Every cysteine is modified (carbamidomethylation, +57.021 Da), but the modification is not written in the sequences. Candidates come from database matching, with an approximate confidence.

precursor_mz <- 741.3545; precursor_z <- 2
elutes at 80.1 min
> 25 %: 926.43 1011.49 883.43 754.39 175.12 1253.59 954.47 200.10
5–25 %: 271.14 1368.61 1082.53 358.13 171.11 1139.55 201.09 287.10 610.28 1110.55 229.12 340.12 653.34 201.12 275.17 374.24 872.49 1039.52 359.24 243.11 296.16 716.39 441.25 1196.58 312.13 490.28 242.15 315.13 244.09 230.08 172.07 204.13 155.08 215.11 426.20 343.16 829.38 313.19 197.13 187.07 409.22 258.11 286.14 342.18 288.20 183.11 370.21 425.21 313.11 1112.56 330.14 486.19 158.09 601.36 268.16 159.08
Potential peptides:
- IDGGGAGAETYMALR (prob. 0.99)
Formula: C62H100N18O22S
Theoretical neutral mass: 1480.6980 Da
Error: -2.4 ppm
Bond coverage: 14 of 14
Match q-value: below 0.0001
Taxon: Ruegeria pomeroyi
Precursor neutral mass: 1480.694 Da
Order not shown by the fragments: none
Fragment matches: 158.09 is y1-NH3; 172.07 is int. GGG; 175.12 is y1; 200.10 is int. AGA; 201.09 is int. AE; 201.12 is a2; 229.12 is b2; 230.08 is int. DGG; 243.11 is int. GGGA; 258.11 is int. GAE; 286.14 is b3; 287.10 is int. DGGG; 288.20 is y2; 343.16 is b4; 359.24 is y3; 490.28 is y4; 653.34 is y5; 754.39 is y6; 829.38 is b10; 883.43 is y7; 954.47 is y8; 1011.49 is y9; 1082.53 is y10; 1139.55 is y11; 1196.58 is y12; 1253.59 is y13; 1368.61 is y14

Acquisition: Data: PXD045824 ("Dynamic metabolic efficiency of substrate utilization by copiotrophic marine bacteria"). The study covers Alteromonas macleodii and Ruegeria pomeroyi DSS-3. Two copiotrophic marine bacteria, Ruegeria pomeroyi DSS-3 and Alteromonas macleodii MIT1002, were grown in batch culture on glucose, acetate, or both at equal carbon equivalents. Growth, uptake, respiration and gene and protein expression were followed through the growth cycle to understand determinants of bacterial growth and carbon use efficiency. Proteomes of biological triplicates were measured by label-free LC-MS/MS. Sample details: strain: DSS-3; material: cells; medium: acetate. Proteolysis: trypsin. Instrument of acquisition: Orbitrap Fusion.